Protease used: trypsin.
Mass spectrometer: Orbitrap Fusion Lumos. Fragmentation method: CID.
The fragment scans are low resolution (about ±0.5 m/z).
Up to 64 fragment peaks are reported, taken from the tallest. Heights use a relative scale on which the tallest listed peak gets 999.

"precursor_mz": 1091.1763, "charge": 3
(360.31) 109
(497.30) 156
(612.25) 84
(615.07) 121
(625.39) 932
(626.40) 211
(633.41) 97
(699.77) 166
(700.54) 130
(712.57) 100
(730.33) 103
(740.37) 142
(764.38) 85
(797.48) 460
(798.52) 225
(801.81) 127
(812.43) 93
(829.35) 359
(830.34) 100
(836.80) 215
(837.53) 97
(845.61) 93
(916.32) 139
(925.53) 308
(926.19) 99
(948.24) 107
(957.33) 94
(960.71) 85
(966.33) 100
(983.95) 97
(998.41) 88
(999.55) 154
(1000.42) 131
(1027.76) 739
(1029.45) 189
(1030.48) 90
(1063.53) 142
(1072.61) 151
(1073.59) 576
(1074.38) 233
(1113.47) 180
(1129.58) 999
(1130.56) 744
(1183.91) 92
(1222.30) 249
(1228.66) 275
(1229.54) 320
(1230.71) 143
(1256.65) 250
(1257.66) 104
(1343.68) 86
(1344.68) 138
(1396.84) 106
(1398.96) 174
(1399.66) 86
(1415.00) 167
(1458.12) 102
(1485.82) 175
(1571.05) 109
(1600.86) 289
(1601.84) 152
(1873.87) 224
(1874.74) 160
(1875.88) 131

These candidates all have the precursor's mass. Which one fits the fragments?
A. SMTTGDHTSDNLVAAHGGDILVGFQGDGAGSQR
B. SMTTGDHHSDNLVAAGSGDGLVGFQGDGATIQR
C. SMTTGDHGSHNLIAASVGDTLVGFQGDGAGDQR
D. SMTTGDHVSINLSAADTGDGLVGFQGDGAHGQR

D fits best. b and y ions matched to peaks: 3 for A, 4 for B, 6 for C and 26 for D.

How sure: 0.99
Fragment assignments: 360.31 is y3 | 497.30 is y4 | 615.07 is y12++ | 625.39 is y6 | 626.40 is y6 M+1 | 730.33 is b7 | 740.37 is y7 | 797.48 is y8 | 798.52 is y8 M+1 | 829.35 is b8 | 830.34 is b8 M+1 | 836.80 is y17++ | 916.32 is b9 | 925.53 is y9 | 966.33 is b20++ | 999.55 is y21-H2O++ | 1029.45 is b10 | 1030.48 is b10 M+1 | 1072.61 is y10 | 1129.58 is y11 | 1130.56 is y11 M+1 | 1222.30 is y25++ | 1228.66 is y12 | 1229.54 is b25-H2O++ or b25-NH3++ | 1256.65 is b12 | 1257.66 is b12 M+1 | 1343.68 is b13 | 1485.82 is b15 | 1600.86 is b16 | 1601.84 is b16 M+1 | 1873.87 is b19 | 1874.74 is b19 M+1